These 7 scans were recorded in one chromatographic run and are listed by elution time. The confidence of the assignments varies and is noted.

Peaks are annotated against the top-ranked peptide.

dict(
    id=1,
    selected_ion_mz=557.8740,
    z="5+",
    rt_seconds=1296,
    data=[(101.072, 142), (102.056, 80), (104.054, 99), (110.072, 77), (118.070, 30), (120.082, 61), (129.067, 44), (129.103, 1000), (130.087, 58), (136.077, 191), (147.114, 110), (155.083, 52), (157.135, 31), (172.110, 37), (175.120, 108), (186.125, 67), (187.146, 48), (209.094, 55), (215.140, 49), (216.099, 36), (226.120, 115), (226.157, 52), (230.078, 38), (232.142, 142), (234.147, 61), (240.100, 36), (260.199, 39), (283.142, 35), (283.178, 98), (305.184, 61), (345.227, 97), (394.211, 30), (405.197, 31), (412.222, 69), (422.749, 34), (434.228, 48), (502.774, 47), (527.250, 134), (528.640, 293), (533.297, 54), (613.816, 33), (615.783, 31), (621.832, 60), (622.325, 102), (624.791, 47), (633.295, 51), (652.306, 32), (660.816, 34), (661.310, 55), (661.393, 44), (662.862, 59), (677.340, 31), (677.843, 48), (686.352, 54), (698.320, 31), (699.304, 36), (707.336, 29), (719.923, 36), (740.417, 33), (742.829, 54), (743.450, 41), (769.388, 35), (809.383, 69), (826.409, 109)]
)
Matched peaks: y1 (147.114), y2 (234.147), y3 (305.184), y4 (434.228), y5 (533.297), y6 (661.393), y9²⁺ (502.774), b2 (215.140), b10²⁺ (633.295), y1-H2O (129.103), y1-NH3 (130.087), y11-H2O²⁺ (621.832), y11-NH3²⁺ (622.325), y12-NH3²⁺ (686.352), a2 (187.146), immonium Q (101.072), immonium E (102.056), immonium M (104.054), immonium H (110.072), immonium Y (136.077)
Candidates, best first:
1) ITDHYKEYSQMQQQNTQKVEASK selected as M+1 (prob. 75%)
2) something else (prob. 25%)

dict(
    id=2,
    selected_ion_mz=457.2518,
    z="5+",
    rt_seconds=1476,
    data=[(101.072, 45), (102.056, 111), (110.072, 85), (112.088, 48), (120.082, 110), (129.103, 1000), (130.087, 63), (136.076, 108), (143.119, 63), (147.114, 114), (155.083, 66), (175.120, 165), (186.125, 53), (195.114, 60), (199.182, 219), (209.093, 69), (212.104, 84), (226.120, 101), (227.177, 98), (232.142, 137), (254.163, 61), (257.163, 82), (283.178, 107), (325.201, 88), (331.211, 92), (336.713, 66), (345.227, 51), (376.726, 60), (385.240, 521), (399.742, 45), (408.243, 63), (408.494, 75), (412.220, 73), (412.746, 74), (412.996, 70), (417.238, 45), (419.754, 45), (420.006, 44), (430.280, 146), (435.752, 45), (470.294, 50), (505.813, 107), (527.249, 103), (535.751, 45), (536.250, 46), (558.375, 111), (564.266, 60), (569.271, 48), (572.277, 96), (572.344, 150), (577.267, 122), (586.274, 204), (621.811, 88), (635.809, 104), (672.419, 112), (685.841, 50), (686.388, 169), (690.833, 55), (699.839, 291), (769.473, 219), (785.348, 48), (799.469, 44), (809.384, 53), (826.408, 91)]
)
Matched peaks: y1 (175.120), y3 (331.211), y4 (430.280), y5 (558.375), y6 (672.419), y6²⁺ (336.713), y7 (769.473), y7²⁺ (385.240), y7³⁺ (257.163), y9²⁺ (470.294), y10²⁺ (505.813), b2 (254.163), b3 (325.201), b5 (569.271), b7 (785.348), b9²⁺ (535.751), b10²⁺ (586.274), b11²⁺ (635.809), b13²⁺ (699.839), y7-NH3²⁺ (376.726), b10-H2O²⁺ (577.267), b13-H2O²⁺ (690.833), immonium E (102.056), immonium R-NH3 (112.088), b9²⁺ isotope (536.250)
Candidates, best first:
1) RPAEDTDRETVAGIPNKVGVR selected as M+2 (prob. 99%)

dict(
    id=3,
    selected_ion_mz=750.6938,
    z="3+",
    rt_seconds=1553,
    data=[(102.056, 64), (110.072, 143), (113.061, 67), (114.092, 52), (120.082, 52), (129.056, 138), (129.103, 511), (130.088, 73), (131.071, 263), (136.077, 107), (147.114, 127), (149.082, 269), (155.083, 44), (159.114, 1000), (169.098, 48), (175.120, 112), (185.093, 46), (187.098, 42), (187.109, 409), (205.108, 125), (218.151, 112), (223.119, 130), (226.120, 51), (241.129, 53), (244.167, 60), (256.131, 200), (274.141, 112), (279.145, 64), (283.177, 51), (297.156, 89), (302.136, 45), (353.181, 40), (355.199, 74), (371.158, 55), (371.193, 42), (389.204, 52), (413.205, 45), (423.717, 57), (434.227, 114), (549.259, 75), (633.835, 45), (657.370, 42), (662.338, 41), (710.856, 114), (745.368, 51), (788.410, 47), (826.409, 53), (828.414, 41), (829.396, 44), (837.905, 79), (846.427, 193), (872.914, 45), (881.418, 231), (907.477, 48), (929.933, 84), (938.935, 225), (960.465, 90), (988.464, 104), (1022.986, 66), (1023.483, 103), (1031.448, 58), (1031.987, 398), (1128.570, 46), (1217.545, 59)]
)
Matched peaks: y1 (147.114), y2 (218.151), y4 (434.227), y5 (549.259), y6 (662.338), y8 (846.427), y8²⁺ (423.717), y16²⁺ (837.905), y17²⁺ (881.418), y18²⁺ (938.935), y19²⁺ (988.464), y20²⁺ (1031.987), b2 (187.109), b3 (274.141), y1-H2O (129.103), y1-NH3 (130.088), y8-H2O (828.414), y8-NH3 (829.396), y17-NH3²⁺ (872.914), y18-H2O²⁺ (929.933), y20-H2O²⁺ (1022.986), b2-H2O (169.098), b3-H2O (256.131), b4-H2O (355.199), a2 (159.114), int. PS (185.093), int. SVD (302.136), int. PSLD (413.205), immonium E (102.056), y20-H2O²⁺ isotope (1023.483)
Candidates, best first:
1) SVSVDSGEQREAGTPSLDSEAK selected as M+1 (prob. 99%)

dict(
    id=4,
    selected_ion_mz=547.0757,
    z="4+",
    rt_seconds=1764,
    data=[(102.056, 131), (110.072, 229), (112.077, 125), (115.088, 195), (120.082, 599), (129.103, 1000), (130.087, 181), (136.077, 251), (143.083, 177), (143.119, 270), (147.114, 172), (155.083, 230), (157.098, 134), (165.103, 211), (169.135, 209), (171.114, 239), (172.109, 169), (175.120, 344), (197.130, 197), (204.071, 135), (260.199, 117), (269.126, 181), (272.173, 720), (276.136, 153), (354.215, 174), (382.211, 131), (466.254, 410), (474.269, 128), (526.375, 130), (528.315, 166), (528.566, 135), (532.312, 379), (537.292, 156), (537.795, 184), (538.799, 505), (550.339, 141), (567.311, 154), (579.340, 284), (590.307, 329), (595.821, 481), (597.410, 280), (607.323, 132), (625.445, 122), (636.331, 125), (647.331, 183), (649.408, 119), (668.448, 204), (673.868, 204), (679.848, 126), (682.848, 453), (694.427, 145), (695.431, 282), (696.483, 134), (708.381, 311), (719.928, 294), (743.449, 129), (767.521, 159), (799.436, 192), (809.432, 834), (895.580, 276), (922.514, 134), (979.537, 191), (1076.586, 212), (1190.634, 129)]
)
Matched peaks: y1 (175.120), y2 (272.173), y4 (466.254), y5 (579.340), y6 (708.381), y7 (809.432), y8 (922.514), y9 (979.537), y10 (1076.586), y10²⁺ (538.799), y11²⁺ (567.311), y12 (1190.634), y12²⁺ (595.821), y14²⁺ (673.868), b2²⁺ (129.103), b5 (526.375), b6 (625.445), b7 (696.483), b8 (767.521), b10 (895.580), int. AA-CO (115.088), int. AA (143.083), int. VA-CO (143.119), int. GP (155.083), int. GV (157.098), int. VA (171.114), int. GGPG (269.126), immonium E (102.056), immonium H (110.072)
Candidates, best first:
1) KKVVAVAAAGVGGPGLTELGHPR selected as M+1 (prob. 99%)

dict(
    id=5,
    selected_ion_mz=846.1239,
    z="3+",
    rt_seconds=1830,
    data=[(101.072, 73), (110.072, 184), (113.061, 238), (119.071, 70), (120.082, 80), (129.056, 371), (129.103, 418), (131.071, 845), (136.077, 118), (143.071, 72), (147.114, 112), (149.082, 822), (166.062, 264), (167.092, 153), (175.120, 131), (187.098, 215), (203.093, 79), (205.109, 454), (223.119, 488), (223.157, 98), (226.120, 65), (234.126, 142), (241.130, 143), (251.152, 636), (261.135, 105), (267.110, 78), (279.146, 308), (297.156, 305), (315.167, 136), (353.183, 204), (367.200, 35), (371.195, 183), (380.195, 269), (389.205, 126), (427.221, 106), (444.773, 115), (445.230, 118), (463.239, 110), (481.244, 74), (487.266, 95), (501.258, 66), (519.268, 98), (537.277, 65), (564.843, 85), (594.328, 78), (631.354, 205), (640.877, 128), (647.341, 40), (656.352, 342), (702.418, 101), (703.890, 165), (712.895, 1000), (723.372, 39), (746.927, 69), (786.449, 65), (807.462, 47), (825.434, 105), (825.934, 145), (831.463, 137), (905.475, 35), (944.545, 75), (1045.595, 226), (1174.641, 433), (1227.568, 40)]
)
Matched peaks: y1 (147.114), y6 (702.418), y7 (831.463), y8 (944.545), y9 (1045.595), y10 (1174.641), y11²⁺ (656.352), y12²⁺ (712.895), y1-H2O (129.103), y11-H2O²⁺ (647.341), y12-H2O²⁺ (703.890), b4-H2O (481.244), a1 (101.072), int. SIN-H2O (297.156), int. SIN (315.167), int. QEI-H2O (353.183), int. QEI (371.195), int. IHE (380.195), immonium H (110.072)
Candidates, best first:
1) QQEIASLDVKIHETIESINQLK (prob. 90%)

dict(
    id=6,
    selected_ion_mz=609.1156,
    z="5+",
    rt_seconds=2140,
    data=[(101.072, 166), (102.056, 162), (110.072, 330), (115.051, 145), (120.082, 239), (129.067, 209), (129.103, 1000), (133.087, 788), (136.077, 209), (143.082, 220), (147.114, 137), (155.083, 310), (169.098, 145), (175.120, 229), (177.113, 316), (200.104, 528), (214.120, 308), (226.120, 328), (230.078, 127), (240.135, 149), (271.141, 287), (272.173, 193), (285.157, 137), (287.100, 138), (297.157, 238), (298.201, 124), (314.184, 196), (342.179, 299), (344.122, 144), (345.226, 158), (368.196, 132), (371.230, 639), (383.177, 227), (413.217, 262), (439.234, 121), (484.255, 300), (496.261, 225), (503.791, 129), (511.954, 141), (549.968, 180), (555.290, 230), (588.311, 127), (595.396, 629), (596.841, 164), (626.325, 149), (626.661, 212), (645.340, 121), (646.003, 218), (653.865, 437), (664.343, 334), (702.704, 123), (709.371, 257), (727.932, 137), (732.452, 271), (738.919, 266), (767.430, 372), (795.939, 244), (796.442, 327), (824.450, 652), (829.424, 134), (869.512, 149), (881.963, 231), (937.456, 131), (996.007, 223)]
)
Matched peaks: y1 (175.120), y2 (272.173), y5 (595.396), y5²⁺ (298.201), y6 (732.452), y7 (869.512), y8²⁺ (503.791), y10²⁺ (596.841), y11²⁺ (653.865), y13²⁺ (738.919), y14²⁺ (767.430), y14³⁺ (511.954), y15²⁺ (795.939), y16²⁺ (824.450), y16³⁺ (549.968), y17²⁺ (881.963), y17³⁺ (588.311), y19³⁺ (626.325), y21²⁺ (996.007), y21³⁺ (664.343), y26³⁺ (829.424), b2 (129.067), b3 (200.104), b4 (271.141), b5 (342.179), b6 (413.217), b7 (484.255), b8 (555.290), b10 (709.371), b12 (937.456), a2 (101.072), a5 (314.184), int. GG (115.051), int. AA (143.082), int. PG (155.083), int. AP (169.098), int. AAA (214.120), int. APG (226.120), int. GGD (230.078), int. AAP (240.135), int. GLN (285.157), int. GGGD (287.100), int. AAPG (297.157), int. PGPM (383.177), int. PGPML (496.261), immonium H (110.072), y19³⁺ isotope (626.661), y15²⁺ isotope (796.442)
Candidates, best first:
1) GAAAAAAAPGPMLGGGGDGGGGLNSVHHHPLLPR selected as M+1 (prob. 99%)

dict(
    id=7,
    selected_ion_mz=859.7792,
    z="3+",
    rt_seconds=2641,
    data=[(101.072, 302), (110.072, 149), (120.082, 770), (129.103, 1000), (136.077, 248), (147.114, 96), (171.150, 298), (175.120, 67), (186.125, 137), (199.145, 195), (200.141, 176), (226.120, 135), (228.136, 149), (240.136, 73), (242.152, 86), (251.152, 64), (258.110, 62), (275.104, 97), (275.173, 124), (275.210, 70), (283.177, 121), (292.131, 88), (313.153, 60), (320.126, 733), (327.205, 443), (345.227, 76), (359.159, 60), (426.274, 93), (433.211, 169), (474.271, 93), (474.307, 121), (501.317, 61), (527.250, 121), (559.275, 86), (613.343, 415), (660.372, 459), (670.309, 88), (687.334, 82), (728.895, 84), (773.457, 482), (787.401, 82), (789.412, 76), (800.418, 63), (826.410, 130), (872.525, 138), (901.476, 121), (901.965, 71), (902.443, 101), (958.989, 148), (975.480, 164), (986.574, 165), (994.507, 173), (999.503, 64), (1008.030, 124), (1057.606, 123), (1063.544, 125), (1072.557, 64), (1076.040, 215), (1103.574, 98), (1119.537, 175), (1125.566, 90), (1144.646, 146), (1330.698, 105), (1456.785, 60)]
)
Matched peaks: y1 (147.114), y3 (275.173), y5 (474.271), y8 (789.412), y10 (975.480), y11 (1103.574), y13 (1330.698), y17²⁺ (901.476), y18²⁺ (958.989), y19²⁺ (994.507), y20²⁺ (1076.040), y21²⁺ (1125.566), b2 (199.145), b3 (327.205), b4 (426.274), b6 (660.372), y1-H2O (129.103), y2-H2O (186.125), a2 (171.150), int. TQE (359.159), immonium Q (101.072), immonium Y (136.077)
Candidates, best first:
1) VVQVYADTQEINLKADSEVAQAGK selected as M+1 (prob. 90%)

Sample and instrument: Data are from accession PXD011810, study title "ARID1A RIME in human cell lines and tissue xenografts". The biological material was derived from Homo sapiens. Sample details: treatment: BRG1 immunoprecipitation; extract: chromatin-bound proteins (RIME); method: Q Exactive HF, data-dependent MS2, label-free. enzyme=trypsin. Acquired with HCD fragmentation.